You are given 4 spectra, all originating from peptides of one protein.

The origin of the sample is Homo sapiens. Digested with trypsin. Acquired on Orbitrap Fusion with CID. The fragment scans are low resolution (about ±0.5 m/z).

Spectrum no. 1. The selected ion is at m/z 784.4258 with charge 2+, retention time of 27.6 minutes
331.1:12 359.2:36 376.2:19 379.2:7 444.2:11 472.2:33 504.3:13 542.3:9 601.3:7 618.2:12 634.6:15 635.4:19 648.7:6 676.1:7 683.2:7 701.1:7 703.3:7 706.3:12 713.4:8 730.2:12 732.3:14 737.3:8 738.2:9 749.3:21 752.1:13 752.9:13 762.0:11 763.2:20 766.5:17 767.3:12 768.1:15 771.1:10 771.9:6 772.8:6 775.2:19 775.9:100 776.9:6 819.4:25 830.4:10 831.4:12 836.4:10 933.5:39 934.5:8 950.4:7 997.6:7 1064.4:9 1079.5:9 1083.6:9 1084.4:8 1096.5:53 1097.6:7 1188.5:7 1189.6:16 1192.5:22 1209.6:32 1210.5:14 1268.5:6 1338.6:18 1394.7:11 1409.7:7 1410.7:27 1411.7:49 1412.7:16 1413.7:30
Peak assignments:
m/z 376.2: y1
m/z 504.3: y2
m/z 618.2: y3
m/z 819.4: y5
m/z 933.5: y6
m/z 1096.5: y7
m/z 1209.6: y8
m/z 359.2: b1
m/z 472.2: b2
m/z 635.4: b3
m/z 749.3: b4
m/z 836.4: b5
m/z 950.4: b6
m/z 1064.4: b7
m/z 1192.5: b8
m/z 601.3: y3-NH3
m/z 1079.5: y7-NH3
m/z 331.1: a1
m/z 444.2: a2
m/z 732.3: y4 or b4-NH3
m/z 775.9: precursor-H2O++
m/z 934.5: y6 isotope
m/z 1097.6: y7 isotope
m/z 1210.5: y8 isotope
Rank 1: (+229.16)-EIYNSNNQK(+229.16)
Conf.: 0.99
Runners-up: none

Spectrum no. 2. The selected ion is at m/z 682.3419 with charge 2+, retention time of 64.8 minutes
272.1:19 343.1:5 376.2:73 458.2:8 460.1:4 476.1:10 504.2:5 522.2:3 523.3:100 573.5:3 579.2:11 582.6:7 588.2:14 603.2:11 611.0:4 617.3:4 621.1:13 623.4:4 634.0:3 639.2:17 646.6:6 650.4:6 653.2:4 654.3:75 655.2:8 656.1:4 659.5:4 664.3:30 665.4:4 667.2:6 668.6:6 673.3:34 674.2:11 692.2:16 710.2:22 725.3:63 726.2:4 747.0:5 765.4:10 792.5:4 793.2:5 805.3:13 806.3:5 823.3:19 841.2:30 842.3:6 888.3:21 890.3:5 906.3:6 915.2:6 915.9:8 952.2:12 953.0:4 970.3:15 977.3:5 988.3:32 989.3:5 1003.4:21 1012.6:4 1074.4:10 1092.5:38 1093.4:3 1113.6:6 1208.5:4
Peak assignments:
m/z 376.2: y1
m/z 523.3: y2
m/z 654.3: y3
m/z 725.3: y4
m/z 888.3: y5
m/z 1003.4: y6
m/z 1074.4: y7
m/z 588.2: y8++
m/z 476.1: b5
m/z 639.2: b6
m/z 710.2: b7
m/z 841.2: b8
m/z 988.3: b9
m/z 579.2: y8-H2O++
m/z 272.1: b3-H2O
m/z 343.1: b4-H2O
m/z 458.2: b5-H2O
m/z 621.1: b6-H2O
m/z 692.2: b7-H2O
m/z 823.3: b8-H2O
m/z 970.3: b9-H2O
m/z 673.3: precursor-H2O++
m/z 655.2: y3 isotope
m/z 726.2: y4 isotope
m/z 842.3: b8 isotope
m/z 989.3: b9 isotope
Rank 1: TSTADYAMFK(+229.16)
Conf.: 0.99
Runners-up: none

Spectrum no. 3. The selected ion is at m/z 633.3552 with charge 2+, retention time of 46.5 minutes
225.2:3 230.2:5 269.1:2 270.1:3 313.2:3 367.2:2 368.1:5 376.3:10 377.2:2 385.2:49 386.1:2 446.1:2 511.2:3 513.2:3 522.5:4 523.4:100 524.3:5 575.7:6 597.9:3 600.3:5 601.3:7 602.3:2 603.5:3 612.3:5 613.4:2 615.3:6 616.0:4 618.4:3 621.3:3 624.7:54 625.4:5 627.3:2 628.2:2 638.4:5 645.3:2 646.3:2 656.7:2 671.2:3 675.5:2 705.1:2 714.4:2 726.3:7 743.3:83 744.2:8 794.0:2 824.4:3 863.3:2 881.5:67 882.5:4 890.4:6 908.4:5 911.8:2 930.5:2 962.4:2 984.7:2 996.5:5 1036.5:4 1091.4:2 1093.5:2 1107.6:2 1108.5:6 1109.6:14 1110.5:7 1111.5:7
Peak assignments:
m/z 376.3: y1
m/z 523.4: y2
m/z 638.4: y3
m/z 824.4: y5
m/z 881.5: y6
m/z 996.5: y7
m/z 1109.6: y8
m/z 270.1: b2
m/z 385.2: b3
m/z 628.2: b6
m/z 743.3: b7
m/z 890.4: b8
m/z 621.3: y3-NH3
m/z 367.2: b3-H2O
m/z 368.1: b3-NH3
m/z 511.2: b5-H2O
m/z 726.3: b7-NH3
m/z 600.3: a6
m/z 624.7: precursor-H2O++
m/z 377.2: y1 isotope
m/z 386.1: b3 isotope
m/z 524.3: y2 isotope
m/z 744.2: b7 isotope
m/z 882.5: y6 isotope
m/z 1110.5: y8 isotope
Rank 1: RLDGSVDFK(+229.16)
Conf.: 0.99
Runners-up: none

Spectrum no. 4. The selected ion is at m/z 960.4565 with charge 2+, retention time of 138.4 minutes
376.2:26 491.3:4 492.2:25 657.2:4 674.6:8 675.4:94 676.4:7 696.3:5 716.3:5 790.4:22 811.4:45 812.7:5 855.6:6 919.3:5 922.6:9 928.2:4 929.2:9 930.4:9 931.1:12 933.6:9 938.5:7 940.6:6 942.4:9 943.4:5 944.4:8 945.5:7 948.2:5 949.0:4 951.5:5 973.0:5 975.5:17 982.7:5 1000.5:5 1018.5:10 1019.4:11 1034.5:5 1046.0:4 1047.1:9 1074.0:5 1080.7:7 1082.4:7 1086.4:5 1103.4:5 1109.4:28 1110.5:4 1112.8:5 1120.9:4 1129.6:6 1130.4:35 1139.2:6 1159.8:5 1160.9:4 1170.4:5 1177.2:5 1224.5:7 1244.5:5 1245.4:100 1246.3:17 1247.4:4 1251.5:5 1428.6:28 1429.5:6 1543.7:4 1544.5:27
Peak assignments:
m/z 376.2: y1
m/z 491.3: y2
m/z 675.4: y4
m/z 790.4: y5
m/z 1109.4: y8
m/z 1224.5: y9
m/z 1428.6: y11
m/z 1543.7: y12
m/z 492.2: b2
m/z 696.3: b4
m/z 811.4: b5
m/z 1130.4: b8
m/z 1245.4: b9
m/z 1429.5: b11
m/z 1544.5: b12
m/z 657.2: y4-H2O
m/z 944.4: y7-H2O
m/z 930.4: a6
m/z 951.5: precursor-H2O++
m/z 676.4: y4 isotope
m/z 1110.5: y8 isotope
m/z 1246.3: b9 isotope
Rank 1: (+229.16)-FDGFDFGDDPSDK(+229.16)
Conf.: 0.99
Runners-up: none

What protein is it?
Fibrinogen gamma chain (FGG, P02679).

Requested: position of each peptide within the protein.
EIYNSNNQK (138-146), RLDGSVDFK (223-231), TSTADYAMFK (283-292), FDGFDFGDDPSDK (316-328).

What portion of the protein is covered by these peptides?
The peptides cover 41 of the 453 residues, i.e. 9%.